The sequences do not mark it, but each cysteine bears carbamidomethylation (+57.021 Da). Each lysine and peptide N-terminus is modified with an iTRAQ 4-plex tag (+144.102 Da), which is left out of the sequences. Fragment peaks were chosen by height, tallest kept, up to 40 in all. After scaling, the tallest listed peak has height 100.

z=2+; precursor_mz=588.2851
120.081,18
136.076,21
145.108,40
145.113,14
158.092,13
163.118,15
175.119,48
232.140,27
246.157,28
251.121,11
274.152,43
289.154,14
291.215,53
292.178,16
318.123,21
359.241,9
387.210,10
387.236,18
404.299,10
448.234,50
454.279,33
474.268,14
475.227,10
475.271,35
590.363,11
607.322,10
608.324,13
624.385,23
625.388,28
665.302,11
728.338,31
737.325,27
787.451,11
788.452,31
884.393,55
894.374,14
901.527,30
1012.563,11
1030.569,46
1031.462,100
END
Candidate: FFSSDICR
Chance of being right: 99%
Precursor mass error: -0.5 ppm; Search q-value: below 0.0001; Taxon: Mus musculus; Precursor neutral mass: 1174.556 Da
Fragment matches:
m/z 120.081: immonium F
m/z 145.108: intact tag
m/z 158.092: y1-17
m/z 175.119: y1
m/z 292.178: b1
m/z 318.123: y2-17
m/z 448.234: y3
m/z 728.338: b5
m/z 737.325: y6
m/z 884.393: y7

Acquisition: The biological source of the sample is Mus musculus. Protease: trypsin. The instrument in this experiment was Q Exactive.